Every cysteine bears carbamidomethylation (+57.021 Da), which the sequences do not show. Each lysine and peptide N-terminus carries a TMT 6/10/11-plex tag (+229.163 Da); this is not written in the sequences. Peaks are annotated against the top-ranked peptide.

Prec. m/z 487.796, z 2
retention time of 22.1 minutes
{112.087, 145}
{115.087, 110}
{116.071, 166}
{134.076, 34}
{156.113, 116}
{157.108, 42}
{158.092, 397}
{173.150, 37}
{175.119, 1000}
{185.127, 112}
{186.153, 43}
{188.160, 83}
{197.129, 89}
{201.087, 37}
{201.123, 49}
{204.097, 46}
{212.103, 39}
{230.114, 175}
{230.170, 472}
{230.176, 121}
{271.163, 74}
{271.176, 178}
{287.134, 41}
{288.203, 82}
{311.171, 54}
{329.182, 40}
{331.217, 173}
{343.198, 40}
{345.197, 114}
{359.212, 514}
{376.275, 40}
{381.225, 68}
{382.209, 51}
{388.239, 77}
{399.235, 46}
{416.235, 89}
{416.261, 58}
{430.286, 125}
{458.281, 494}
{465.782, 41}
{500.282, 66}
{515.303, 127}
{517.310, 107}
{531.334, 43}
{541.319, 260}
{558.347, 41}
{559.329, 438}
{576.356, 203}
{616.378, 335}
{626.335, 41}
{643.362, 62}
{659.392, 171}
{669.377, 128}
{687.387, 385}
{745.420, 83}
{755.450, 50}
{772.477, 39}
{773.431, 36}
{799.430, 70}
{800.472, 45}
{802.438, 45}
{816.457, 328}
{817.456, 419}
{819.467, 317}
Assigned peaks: 175.119 is y1 +R | 288.203 is y2 +L | 416.261 is y4 +GA | 517.310 is y5 +T | 345.197 is b1 +D | 458.281 is b2 +L | 559.329 is b3 +T | 687.387 is b5 +GA | 800.472 is b6 +L | 157.108 is y1-H2O | 158.092 is y1-NH3 | 271.176 is y2-NH3 | 399.235 is y4-NH3 | 500.282 is y5-NH3 | 541.319 is b3-H2O | 669.377 is b5-H2O | 430.286 is a2 | 531.334 is a3 | 659.392 is a5 | 772.477 is a6 | 185.127 is int AL | 212.103 is int TGA-H2O | 230.114 is int TGA | 343.198 is int LTGA | 112.087 is imm R-NH3 | 230.170 is tag ion
Possible identities:
1) DLTGALR [probable]
Modifications: only the fixed ones
Chemical formula: C39[13C]4H76N11[15N]O13
Calculated monoisotopic mass: 973.5759 Da
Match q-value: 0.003
Taxon: Homo sapiens

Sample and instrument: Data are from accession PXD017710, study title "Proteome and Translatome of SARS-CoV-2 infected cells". Sample organism: Homo sapiens. Experimental condition: run type: fraction series; material: cells; fraction: 2. The proteins had been digested by trypsin. The peptide ions were fragmented by HCD; the mass spectrometer was Q Exactive HF.